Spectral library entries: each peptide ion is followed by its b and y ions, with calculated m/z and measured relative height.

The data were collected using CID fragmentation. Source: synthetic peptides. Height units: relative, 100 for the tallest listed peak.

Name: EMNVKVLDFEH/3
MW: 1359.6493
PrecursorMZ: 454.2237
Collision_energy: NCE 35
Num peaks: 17
156.077 8 y1
216.598 2 y3++
274.111 8 y4++
285.119 2 y2
330.653 14 y5++
380.187 7 y6++
407.728 2 b7++
432.188 16 y3
444.235 100 y7++
493.769 7 y8++
538.776 1 b9++
547.215 94 y4
550.790 32 y9++
602.297 6 b5
603.297 8 b10++
660.299 56 y5
759.367 2 y6

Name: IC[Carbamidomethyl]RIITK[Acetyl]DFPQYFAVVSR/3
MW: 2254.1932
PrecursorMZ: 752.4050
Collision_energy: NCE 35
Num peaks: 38
262.151 6 y2
272.157 2 b4++
361.219 11 y3
430.223 2 b3
460.288 10 y4
464.276 3 b7++
485.261 2 y8++
521.789 17 b8++
531.325 18 y5
533.788 100 y9++
543.307 5 b4
595.324 27 b9++
607.322 13 y10++
643.850 6 b10++
656.391 13 b5
664.835 3 y11++
678.393 30 y6
707.879 11 b11++
757.439 2 b6
789.411 21 b12++
800.412 7 y13++
841.457 27 y7
856.954 1 y14++
862.945 9 b13++
898.464 8 b14++
913.496 2 y15++
927.544 7 b7
947.998 25 b15++
969.515 11 y8
991.547 2 y16++
997.532 17 b16++
1041.048 8 b17++
1042.571 15 b8
1066.568 70 y9
1071.562 2 y17++
1189.640 54 b9
1213.636 6 y10
1328.663 6 y11

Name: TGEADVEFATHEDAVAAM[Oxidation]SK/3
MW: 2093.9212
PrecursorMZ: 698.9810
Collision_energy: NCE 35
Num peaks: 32
226.612 2 y4++
288.119 6 b3
359.156 5 b4
381.180 3 y3
452.217 6 y4
474.183 6 b5
523.254 17 y5
537.748 6 y10++
573.251 5 b6
579.757 3 b11++
588.272 12 y11++
622.323 10 y6
623.790 16 y12++
644.278 5 b12++
737.310 15 b14++
761.846 26 y14++
786.844 8 b15++
808.387 6 y8
811.380 41 y15++
822.363 3 b16++
849.362 4 b8
857.881 3 b17++
868.893 69 y16++
904.412 100 y17++
920.400 3 b9
931.399 3 b18++
937.430 7 y9
968.933 40 y18++
974.915 4 b19++
997.444 17 y19++
1021.447 2 b10
1074.488 1 y10

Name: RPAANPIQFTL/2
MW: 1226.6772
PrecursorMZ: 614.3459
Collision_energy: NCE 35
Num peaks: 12
233.150 6 y2
380.218 6 y3
396.235 2 b4
424.741 4 b8++
498.275 26 b9++
508.277 6 y4
510.278 8 b5
548.799 100 b10++
718.413 6 y6
720.415 13 b7
848.474 22 b8
995.542 15 b9

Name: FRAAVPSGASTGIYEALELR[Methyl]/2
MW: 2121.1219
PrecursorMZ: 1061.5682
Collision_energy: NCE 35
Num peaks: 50
302.219 11 y2
304.177 2 b2
375.214 5 b3
431.261 2 y3
446.251 7 b4
544.345 4 y4
545.319 31 b5
551.786 2 b12++
589.824 2 y10++
608.328 2 b13++
615.382 36 y5
633.340 1 y11++
642.372 2 b6
668.859 6 y12++
697.370 2 y13++
729.404 6 b7
740.886 1 y14++
744.425 5 y6
754.381 4 b15++
786.426 7 b8
789.412 14 y15++
838.946 2 y16++
846.441 4 b17++
857.463 9 b9
907.488 13 y7
909.983 3 y18++
910.963 6 b18++
944.495 6 b10
967.505 5 b19++
988.034 5 y19++
1020.572 11 y8
1045.542 10 b11
1077.594 12 y9
1102.564 9 b12
1178.642 7 y10
1215.648 23 b13
1265.674 11 y11
1336.711 7 y12
1378.711 11 b14
1393.732 10 y13
1480.764 11 y14
1507.754 49 b15
1577.817 100 y15
1578.791 82 b16
1676.885 4 y16
1691.875 15 b17
1747.922 7 y17
1818.960 12 y18
1820.918 83 b18
1934.002 19 b19

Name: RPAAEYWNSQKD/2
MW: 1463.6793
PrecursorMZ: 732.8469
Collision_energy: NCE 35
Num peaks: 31
254.161 9 b2
262.140 11 y2
325.198 2 b3
344.674 2 b6++
389.180 2 y6++
390.198 3 y3
396.235 6 b4
437.714 6 b7++
470.712 2 y7++
477.230 9 y4
494.735 12 b8++
525.278 24 b5
535.233 2 y8++
538.251 22 b9++
570.751 6 y9++
591.273 13 y5
602.281 13 b10++
606.270 4 y10++
654.796 6 y11++
666.328 24 b11++
688.341 76 b6
777.353 10 y6
874.421 44 b7
940.416 16 y7
988.464 51 b8
1069.458 4 y8
1075.496 37 b9
1140.496 3 y9
1203.554 100 b10
1211.533 12 y10
1308.585 7 y11

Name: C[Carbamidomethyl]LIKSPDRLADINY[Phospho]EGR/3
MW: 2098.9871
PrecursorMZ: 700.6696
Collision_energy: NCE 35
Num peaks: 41
232.140 5 y2
258.154 2 b4++
274.122 12 b2
301.670 3 b5++
350.197 2 b6++
359.631 9 y5++
361.183 3 y3
387.206 17 b3
407.710 3 b7++
416.173 3 y6++
473.687 8 y7++
485.761 6 b8++
509.206 3 y8++
515.301 8 b4
542.303 8 b9++
565.748 7 y9++
577.821 11 b10++
602.333 17 b5
604.213 10 y4
635.335 33 b11++
643.798 55 y10++
691.877 100 b12++
718.256 9 y5
748.898 8 b13++
749.838 25 y12++
793.354 71 y13++
814.413 11 b7
831.340 38 y6
857.401 42 y14++
870.413 11 b14++
913.943 51 y15++
934.934 21 b15++
946.367 12 y7
963.445 5 b16++
970.514 5 b8
1017.404 6 y8
1083.598 4 b9
1130.488 5 y9
1154.635 3 b10
1269.662 2 b11
1286.589 1 y10

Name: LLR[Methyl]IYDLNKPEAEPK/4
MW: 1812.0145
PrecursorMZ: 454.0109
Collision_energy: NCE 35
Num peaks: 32
147.113 1 y1
199.150 10 b3++
227.175 5 b2
244.166 21 y2
255.692 3 b4++
335.674 5 y6++
337.223 12 b5++
342.526 4 y9+++
380.868 6 y10+++
394.737 16 b6++
397.292 7 b3
399.721 2 y7++
414.252 2 b10+++
435.222 11 y11+++
444.245 10 y4
472.917 1 y12+++
508.300 3 b8++
510.376 7 b4
513.285 30 y9++
523.959 17 b13+++
529.623 100 y13+++
567.317 82 y14+++
570.798 80 y10++
572.348 13 b9++
573.288 3 y5
652.330 12 y11++
670.341 9 y6
673.440 4 b5
685.396 2 b11++
720.914 12 b12++
785.435 1 b13++
788.466 7 b6

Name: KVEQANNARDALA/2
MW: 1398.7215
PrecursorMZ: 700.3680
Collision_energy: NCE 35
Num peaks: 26
228.171 3 b2
357.213 8 b3
422.717 2 y8++
428.220 2 b8++
485.272 3 b4
506.270 7 b9++
522.265 1 y10++
545.304 11 y5
556.309 7 b5
563.784 58 b10++
599.302 35 b11++
616.341 13 y6
636.321 3 y12++
655.844 100 b12++
670.352 5 b6
730.384 14 y7
784.395 5 b7
844.427 36 y8
855.432 4 b8
915.464 39 y9
1011.533 3 b9
1043.523 32 y10
1126.560 2 b10
1172.565 52 y11
1197.597 3 b11
1271.634 24 y12

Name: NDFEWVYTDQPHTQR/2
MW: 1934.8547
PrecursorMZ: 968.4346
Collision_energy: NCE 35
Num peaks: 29
303.178 1 y2
377.146 7 b3
404.225 6 y3
506.188 9 b4
541.284 6 y4
573.270 3 y9++
622.805 3 y10++
638.337 79 y5
692.267 22 b5
715.844 11 y11++
766.395 66 y6
780.365 6 y12++
791.336 33 b6
853.900 29 y13++
881.422 23 y7
911.413 5 y14++
954.399 11 b7
982.470 38 y8
1055.447 6 b8
1145.533 100 y9
1170.474 16 b9
1244.602 34 y10
1298.532 14 b10
1395.585 1 b11
1430.681 18 y11
1532.644 7 b12
1559.724 3 y12
1633.692 4 b13
1761.750 6 b14

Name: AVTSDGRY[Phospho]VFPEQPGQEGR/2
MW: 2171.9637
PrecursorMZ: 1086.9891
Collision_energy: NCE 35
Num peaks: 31
489.242 2 y4
546.263 4 y5
588.758 2 b10++
643.316 26 y6
771.374 16 y7
821.872 4 y13++
842.872 2 b15++
850.383 100 y14++
900.417 3 y8
907.897 3 y15++
930.372 8 b8
951.413 8 y16++
971.423 5 b17++
997.470 76 y9
999.933 4 b18++
1001.936 15 y17++
1029.440 58 b9
1051.471 8 y18++
1144.538 22 y10
1176.509 56 b10
1243.607 6 y11
1273.561 2 b11
1402.604 19 b12
1486.636 2 y12
1530.662 29 b13
1642.737 5 y13
1684.737 1 b15
1699.759 1 y14
1812.795 2 b16
1941.838 3 b17
1998.859 1 b18